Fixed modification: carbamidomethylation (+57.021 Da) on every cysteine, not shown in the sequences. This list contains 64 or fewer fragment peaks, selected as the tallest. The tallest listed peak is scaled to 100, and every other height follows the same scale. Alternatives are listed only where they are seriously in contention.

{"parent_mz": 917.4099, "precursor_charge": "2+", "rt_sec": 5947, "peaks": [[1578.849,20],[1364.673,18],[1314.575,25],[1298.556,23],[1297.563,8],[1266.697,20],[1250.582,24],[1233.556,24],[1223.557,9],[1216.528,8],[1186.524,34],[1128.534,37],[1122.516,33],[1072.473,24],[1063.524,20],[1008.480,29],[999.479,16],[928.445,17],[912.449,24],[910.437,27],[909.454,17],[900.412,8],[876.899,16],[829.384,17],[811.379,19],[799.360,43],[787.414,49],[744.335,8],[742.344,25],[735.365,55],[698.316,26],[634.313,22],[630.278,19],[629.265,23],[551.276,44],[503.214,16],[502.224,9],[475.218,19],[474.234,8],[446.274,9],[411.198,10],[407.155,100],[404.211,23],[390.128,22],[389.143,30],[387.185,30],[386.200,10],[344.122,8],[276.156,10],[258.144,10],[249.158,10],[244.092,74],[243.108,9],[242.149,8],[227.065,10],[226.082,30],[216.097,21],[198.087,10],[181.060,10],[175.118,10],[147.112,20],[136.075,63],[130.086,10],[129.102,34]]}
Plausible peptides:
* QDYIQNCITM(ox)FQEK (99%)
PTMs: oxidation on M10
Molecular formula: C78H120N20O27S2
Theoretical neutral mass: 1832.8073 Da
Error: -1.1 ppm
Stretches of unproven order: Q1-D2
Fragment assignments: [(129.102, "y1-18"), (130.086, "y1-17"), (136.075, "Imm-Y"), (147.112, "y1"), (216.097, "a2"), (226.082, "b2-18"), (227.065, "b2-17"), (242.149, "int(IQ)"), (243.108, "int(QN)"), (244.092, "b2"), (258.144, "y2-18"), (276.156, "y2"), (386.200, "y3-18"), (387.185, "y3-17"), (389.143, "b3-18"), (390.128, "b3-17"), (404.211, "y3"), (407.155, "b3"), (502.224, "b4-18"), (503.214, "b4-17"), (551.276, "y4"), (630.278, "b5-18"), (634.313, "y5-64"), (698.316, "y5"), (735.365, "y6-64"), (744.335, "b6-18"), (799.360, "y6"), (912.449, "y7"), (1008.480, "y8-64"), (1072.473, "y8"), (1122.516, "y9-64"), (1186.524, "y9"), (1250.582, "y10-64"), (1297.563, "y10-17"), (1314.575, "y10")]

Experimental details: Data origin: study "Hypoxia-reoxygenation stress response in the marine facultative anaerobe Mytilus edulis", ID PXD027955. This one is from Mytilus edulis. Sample details: material: digestive gland mitochondria; extract: phosphoprotein enrichment; treatment: normoxic control. The proteins were cleaved with trypsin. Which instrument? Q Exactive.